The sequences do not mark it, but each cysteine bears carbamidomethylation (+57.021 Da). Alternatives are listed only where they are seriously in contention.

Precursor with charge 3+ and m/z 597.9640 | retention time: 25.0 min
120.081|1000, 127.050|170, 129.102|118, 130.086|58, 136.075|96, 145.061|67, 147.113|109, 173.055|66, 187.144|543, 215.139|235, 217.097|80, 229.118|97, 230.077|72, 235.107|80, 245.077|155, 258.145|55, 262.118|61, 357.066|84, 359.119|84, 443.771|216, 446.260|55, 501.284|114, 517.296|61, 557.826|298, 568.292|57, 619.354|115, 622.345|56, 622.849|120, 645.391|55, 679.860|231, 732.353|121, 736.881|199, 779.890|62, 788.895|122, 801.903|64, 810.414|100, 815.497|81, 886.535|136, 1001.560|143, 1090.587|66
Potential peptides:
* GDFNDEIDAGIKAGIEK: 50%
* GDFNDEIDAGLKAGIEK: 50%
Observed mass: 1790.870 Da
Interpreted peaks (top candidate): 147.113 (y1), 446.260 (y4), 517.296 (y5), 645.391 (y6), 815.497 (y8), 886.535 (y9), 443.771 (y9^2), 1001.560 (y10), 501.284 (y10^2), 557.826 (y11^2), 622.345 (y12^2), 679.860 (y13^2), 736.881 (y14^2), 810.414 (y15^2), 173.055 (b2), 129.102 (y1-H2O), 130.086 (y1-NH3), 258.145 (y2-H2O), 801.903 (y15-NH3^2), 145.061 (a2), 229.118 (internal ID), 230.077 (internal ND), 245.077 (internal DE), 262.118 (internal FN), 359.119 (internal NDE), 120.081 (imm. F)

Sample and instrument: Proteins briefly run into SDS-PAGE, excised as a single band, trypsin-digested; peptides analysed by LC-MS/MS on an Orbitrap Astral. The sample: material: biological traces on historical clothing; extract: SDS-PAGE single band, trypsin digest. The digestion used trypsin. The experiment used Orbitrap Astral as its mass spectrometer.